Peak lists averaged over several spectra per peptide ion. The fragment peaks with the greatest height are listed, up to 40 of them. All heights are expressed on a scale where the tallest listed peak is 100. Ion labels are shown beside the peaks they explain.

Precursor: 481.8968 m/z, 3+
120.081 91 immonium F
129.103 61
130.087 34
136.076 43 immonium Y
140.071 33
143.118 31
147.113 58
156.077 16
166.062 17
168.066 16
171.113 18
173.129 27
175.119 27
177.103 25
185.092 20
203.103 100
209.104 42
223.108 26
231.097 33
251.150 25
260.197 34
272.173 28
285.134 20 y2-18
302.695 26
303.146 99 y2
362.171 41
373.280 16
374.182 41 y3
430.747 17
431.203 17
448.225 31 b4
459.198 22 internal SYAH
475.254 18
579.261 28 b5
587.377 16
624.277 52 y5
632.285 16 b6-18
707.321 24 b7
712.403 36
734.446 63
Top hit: KSTMMAGLSYAHF (prob. 99%)
Mods: none; Formula: C64H98N16O18S2; Calculated monoisotopic mass: 1442.6686 Da; From protein: MltA-interacting protein (mipA, P0A908); Protein positions: 106-118; Protein's organism: Escherichia coli

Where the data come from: The sample was sourced from Escherichia coli. The method of fragmentation was HCD.